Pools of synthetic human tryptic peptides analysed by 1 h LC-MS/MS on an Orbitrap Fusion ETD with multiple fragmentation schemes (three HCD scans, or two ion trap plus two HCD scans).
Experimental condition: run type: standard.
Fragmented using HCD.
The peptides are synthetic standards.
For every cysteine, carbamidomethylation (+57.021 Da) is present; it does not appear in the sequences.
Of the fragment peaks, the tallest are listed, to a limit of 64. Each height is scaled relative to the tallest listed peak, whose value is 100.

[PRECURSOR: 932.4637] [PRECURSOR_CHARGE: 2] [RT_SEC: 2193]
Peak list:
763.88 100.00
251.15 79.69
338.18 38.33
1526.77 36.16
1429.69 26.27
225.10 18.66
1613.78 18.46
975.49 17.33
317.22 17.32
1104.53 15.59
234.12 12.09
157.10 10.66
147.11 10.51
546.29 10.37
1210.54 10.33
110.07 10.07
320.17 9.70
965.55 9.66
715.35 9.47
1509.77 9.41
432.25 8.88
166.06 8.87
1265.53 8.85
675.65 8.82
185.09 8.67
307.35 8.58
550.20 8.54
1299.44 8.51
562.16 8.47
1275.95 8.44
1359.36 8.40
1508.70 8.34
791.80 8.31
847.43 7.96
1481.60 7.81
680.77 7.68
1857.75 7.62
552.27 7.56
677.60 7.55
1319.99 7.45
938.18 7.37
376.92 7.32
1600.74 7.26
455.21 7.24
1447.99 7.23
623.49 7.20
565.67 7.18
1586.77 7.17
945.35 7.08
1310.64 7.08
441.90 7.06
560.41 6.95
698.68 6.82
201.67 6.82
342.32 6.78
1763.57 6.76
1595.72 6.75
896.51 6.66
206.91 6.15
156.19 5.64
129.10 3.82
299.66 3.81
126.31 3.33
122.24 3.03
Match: LHSPPEVEGAMAVNDGLK
Match confidence: 0.99
Monoisotopic mass: 1862.9196 Da
Mass error: -3.6 ppm
What each peak is: immonium H 110.07 | y1-H2O 129.10 | y1 147.11 | internal SP-CO 157.10 | internal SP 185.09 | internal HS 225.10 | b2 251.15 | y3 317.22 | b3-H2O 320.17 | b3 338.18 | y4 432.25 | internal PEVE 455.21 | y5 546.29 | internal PPEVE 552.27 | y14++ 715.35 | y15++ 763.88 | y8 847.43 | y10 975.49 | y11 1104.53 | y14 1429.69 | y15 1526.77 | y16 1613.78